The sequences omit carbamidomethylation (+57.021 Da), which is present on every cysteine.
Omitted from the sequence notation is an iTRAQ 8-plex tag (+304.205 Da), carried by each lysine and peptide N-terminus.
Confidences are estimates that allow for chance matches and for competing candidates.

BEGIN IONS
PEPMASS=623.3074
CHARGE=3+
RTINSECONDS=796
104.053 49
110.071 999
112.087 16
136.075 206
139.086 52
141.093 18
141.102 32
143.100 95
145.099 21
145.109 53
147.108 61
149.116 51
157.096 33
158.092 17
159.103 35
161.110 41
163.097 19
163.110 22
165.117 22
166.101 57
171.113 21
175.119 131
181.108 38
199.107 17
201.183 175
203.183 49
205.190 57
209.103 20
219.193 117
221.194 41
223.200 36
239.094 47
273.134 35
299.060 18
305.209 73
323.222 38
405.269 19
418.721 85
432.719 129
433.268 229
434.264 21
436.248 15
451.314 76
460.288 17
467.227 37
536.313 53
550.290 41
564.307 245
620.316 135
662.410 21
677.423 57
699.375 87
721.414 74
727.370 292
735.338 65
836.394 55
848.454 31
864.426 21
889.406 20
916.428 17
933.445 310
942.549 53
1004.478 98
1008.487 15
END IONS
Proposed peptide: QMYHAPTDCATIR
Reliability: 0.99
Other candidates: none close
Mods: only the fixed ones | Elemental formula: C72[13C]7H126N23[15N]O24S2 | Theoretical neutral mass: 1866.9023 Da | Error: -1.1 ppm | Intensity explained: 66% | Cleavages seen: 10 of 12 | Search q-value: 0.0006
Fragment matches: 104.053 immonium M; 110.071 immonium H; 112.087 immonium R-NH3; 136.075 immonium Y; 158.092 y1-NH3; 171.113 int(PT-CO); 175.119 y1; 181.108 int(HA-CO); 199.107 int(PT); 209.103 int(HA); 305.209 cleaved tag; 405.269 a1; 432.719 b4(2+); 433.268 b1; 460.288 y4; 467.227 y8(2+); 536.313 a2; 564.307 b2; 620.316 y5; 699.375 a3; 727.370 b3; 735.338 y6; 836.394 y7; 864.426 b4; 916.428 y8-NH3; 933.445 y8; 1004.478 y9

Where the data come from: Proteolysis: trypsin. Instrument for these spectra: Q Exactive.